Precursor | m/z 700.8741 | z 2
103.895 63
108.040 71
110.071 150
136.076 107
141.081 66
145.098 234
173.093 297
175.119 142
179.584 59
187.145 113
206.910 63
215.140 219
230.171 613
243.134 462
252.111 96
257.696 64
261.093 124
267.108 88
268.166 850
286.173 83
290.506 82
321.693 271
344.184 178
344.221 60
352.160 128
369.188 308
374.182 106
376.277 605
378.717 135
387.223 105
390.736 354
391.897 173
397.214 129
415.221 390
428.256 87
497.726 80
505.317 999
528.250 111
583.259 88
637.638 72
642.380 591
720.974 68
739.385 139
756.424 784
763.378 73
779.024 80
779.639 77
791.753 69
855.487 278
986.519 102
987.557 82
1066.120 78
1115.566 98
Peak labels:
ion	m/z
y(1)	376.277
y(2)	505.317
y(3)	642.380
y(4)	756.424
y(5)	855.487
y(5)²⁺	428.256
y(6)	986.519
y(7)	1115.566
b(2)	173.093
b(3)	286.173
b(4)	415.221
y(4)-NH3	739.385
b(3)-H2O	268.166
b(4)-H2O	397.214
b(5)-H2O	528.250
a(2)	145.098
a(4)	387.223
int(TL-CO)	187.145
int(TL)	215.140
int(LE)	243.134
int(NH)	252.111
int(EM)	261.093
int(HE)	267.108
int(TLE)	344.184
imm(H)	110.071
tag ion	230.171
Ranking:
1. ATLEMVNHEK(tmt) (confidence 0.99)
Elemental formula: C57[13C]4H102N15[15N]O19S
Theoretical neutral mass: 1399.7332 Da
Error: +0.3 ppm
Share of listed intensity explained: 72%
Bonds covered: 8 of 9
Protein: Neurofilament medium polypeptide (Nefm, P08553)
Neutral mass: 1399.734 Da
Residues the ladder does not order: A1-T2

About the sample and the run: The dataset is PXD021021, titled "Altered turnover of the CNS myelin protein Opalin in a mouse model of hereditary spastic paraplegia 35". Derived from Mus musculus. Sample details: material: brain myelin; mixed conditions: wild type and FA2H knockout at 6, 13 and 17 months. Enzyme: trypsin. MS/MS acquired on LTQ Orbitrap Velos. These are deconvoluted peaks, so an ion of higher charge, the precursor included, can appear at its 1+ m/z.